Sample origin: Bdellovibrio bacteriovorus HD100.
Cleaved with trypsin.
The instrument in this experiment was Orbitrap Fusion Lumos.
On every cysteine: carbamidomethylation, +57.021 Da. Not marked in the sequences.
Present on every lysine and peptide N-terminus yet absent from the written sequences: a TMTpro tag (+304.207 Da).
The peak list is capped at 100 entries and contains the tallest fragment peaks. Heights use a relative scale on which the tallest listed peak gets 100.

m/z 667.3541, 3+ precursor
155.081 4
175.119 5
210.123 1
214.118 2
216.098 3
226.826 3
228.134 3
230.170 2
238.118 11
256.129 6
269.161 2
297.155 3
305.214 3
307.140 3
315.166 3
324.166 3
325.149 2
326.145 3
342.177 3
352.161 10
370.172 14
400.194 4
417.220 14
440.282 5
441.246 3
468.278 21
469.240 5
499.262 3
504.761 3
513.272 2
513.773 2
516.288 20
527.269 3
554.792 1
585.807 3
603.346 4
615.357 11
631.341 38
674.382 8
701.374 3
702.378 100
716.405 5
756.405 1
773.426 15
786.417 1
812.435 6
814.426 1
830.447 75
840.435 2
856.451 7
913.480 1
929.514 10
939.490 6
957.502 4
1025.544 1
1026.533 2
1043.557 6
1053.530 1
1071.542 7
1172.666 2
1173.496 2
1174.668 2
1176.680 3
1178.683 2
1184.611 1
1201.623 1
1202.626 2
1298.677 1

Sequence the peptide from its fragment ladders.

With a charge of 3+, the precursor at m/z 667.3541 amounts to 1999.040 Da as a neutral molecule.

Reading from the C-terminal end, the y series starts at water plus a proton (19.018):
y1 175.119: +156.101 = R
y? 417.220: +242.101 = a mass that would fit N + Q
y? 516.288: +99.068 = V
y? 615.357: +99.069 = V
y? 716.405: +101.048 = T
y? 773.426: +57.021 = G
y? 830.447: +57.021 = G
y? 929.514: +99.067 = V
y? 1043.557: +114.043 = N
y? 1201.623: +158.066 = a mass that would fit A + S, or G + T
y? 1298.677: +97.054 = P
Spacing between the final y ion and MH+: 701.37 = residues left unassigned

b series (read from the N-terminus; start 1.007, a proton):
b1 468.278: +467.271 = Y with the terminal +304.21
b2 631.341: +163.063 = Y
b3 702.378: +71.037 = A
b5 856.451: +154.073 = a mass that would fit G + P
b6 957.502: +101.051 = T
b7 1071.542: +114.040 = N

Joining the ladders at b 856.451 and y 1201.623: 57.02 = G

Reading, N- to C-terminus: YYAPGTNVGGTVV(242.101 Da)R (unresolved stretches are given as masses).

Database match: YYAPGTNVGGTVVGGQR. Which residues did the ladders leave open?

242.101 = GGQ (calculated 242.102)
Whole peptide: calculated 1999.045 Da, measured 1999.040.

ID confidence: 99%
Annotation:
175.119 → y1
417.220 → y4
516.288 → y5
615.357 → y6
716.405 → y7
773.426 → y8
830.447 → y9
929.514 → y10
1043.557 → y11
1201.623 → y13
1298.677 → y14
468.278 → b1
631.341 → b2
702.378 → b3
856.451 → b5
957.502 → b6
1071.542 → b7
400.194 → y4-17
499.262 → y5-17
756.405 → y8-17
812.435 → y9-18
1025.544 → y11-18
1026.533 → y11-17
513.773 → y11-17(2+)
1184.611 → y13-17
939.490 → b6-18
1053.530 → b7-18
440.282 → a1
603.346 → a2
674.382 → a3
155.081 → PG internal
214.118 → NV internal
216.098 → TN internal
238.118 → PGT-18 internal
256.129 → PGT internal
297.155 → TNV-18 internal
315.166 → TNV internal
342.177 → VGGQ internal
370.172 → PGTN internal
469.240 → PGTNV internal
305.214 → intact tag
1202.626 → y13 isotope